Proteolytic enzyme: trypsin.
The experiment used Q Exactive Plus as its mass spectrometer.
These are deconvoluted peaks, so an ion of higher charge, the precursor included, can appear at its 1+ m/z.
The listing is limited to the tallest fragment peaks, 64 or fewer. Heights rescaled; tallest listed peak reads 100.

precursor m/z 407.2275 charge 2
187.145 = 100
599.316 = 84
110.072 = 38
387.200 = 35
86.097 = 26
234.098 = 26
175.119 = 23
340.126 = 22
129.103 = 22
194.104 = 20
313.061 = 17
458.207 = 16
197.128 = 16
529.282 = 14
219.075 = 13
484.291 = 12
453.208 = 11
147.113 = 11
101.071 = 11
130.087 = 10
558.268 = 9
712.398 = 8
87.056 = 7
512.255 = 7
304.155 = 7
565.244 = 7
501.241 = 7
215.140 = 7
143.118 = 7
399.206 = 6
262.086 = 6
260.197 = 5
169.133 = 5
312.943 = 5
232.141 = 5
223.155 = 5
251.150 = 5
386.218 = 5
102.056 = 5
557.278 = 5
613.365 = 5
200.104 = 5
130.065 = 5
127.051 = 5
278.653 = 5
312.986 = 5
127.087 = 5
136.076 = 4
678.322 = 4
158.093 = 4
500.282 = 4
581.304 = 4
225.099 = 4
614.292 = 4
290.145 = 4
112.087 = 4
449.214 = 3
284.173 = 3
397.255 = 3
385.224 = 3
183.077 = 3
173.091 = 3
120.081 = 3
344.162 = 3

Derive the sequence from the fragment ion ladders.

Neutral precursor mass: 812.440 Da, from m/z 407.2275 at charge 2+.

From the C-terminus, the y series, with water plus one proton (19.018) as its origin:
y1 147.113: +128.095 = K
y2 260.197: +113.084 = L/I
y3 397.255: +137.058 = H
y4 484.291: +87.036 = S
y5 599.316: +115.025 = D
y6 712.398: +113.082 = L/I
From the last y ion up to MH+: 101.05 = T

The matched peptide reads TIDSHIK and has a calculated mass of 812.439 Da. The mass differences alone cannot distinguish L from I.

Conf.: near certain
Marked peaks: y1 (147.11) | y2 (260.20) | y3 (397.26) | y4 (484.29) | y5 (599.32) | y6 (712.40) | b2 (215.14) | y1-H2O (129.10) | y1-NH3 (130.09) | y5-H2O (581.30) | b2-H2O (197.13) | a2 (187.15) | internal HI-CO (223.16) | internal SH (225.10) | internal HI (251.15) | internal DSH (340.13) | internal IDSH (453.21) | imm. L/I (86.10) | imm. H (110.07)